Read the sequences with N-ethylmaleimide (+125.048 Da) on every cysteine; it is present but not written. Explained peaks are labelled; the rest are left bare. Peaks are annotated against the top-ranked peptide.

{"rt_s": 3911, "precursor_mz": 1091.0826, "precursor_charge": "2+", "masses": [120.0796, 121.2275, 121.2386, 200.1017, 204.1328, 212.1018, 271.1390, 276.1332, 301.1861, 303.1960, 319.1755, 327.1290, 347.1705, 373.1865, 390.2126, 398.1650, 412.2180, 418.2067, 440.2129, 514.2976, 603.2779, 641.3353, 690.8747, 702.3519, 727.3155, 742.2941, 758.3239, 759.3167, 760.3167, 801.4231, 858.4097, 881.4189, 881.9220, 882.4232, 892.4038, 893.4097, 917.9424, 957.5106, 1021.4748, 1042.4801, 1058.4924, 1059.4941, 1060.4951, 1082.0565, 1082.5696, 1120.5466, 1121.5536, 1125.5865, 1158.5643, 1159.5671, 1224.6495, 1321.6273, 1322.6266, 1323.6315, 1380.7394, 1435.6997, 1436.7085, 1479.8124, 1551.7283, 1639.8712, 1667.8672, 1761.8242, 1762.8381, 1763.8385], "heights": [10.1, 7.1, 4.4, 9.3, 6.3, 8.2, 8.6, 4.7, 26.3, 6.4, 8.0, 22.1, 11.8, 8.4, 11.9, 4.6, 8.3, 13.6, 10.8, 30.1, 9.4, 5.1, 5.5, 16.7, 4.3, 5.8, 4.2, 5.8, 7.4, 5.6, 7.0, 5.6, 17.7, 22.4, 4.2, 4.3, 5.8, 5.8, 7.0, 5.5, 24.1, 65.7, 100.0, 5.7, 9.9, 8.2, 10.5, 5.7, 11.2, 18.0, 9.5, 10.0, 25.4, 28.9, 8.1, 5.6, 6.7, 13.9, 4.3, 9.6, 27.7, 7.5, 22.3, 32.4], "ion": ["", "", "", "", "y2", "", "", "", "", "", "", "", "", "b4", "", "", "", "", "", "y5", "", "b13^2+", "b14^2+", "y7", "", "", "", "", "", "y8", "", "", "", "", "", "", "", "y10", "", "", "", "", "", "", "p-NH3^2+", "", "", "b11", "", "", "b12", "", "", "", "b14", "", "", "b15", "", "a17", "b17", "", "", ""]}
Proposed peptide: AMLGRPSNNLAVGVVGMPNVGK (prob. 0.90)
Modifications: none
Elemental formula: C93H161N29O27S2
Calculated monoisotopic mass: 2180.1558 Da
Mass error: -2.4 ppm
Matched intensity: 20%
Cleavages seen: 8 of 21
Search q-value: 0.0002

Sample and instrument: Organisms in this study: Yarrowia lipolytica and Rhodotorula toruloides. Sample details: strain: IFO0880; material: cells; method: label-free data-dependent acquisition, Orbitrap Fusion Lumos. Enzyme used for proteolysis: trypsin. Tandem mass spectra were obtained by HCD.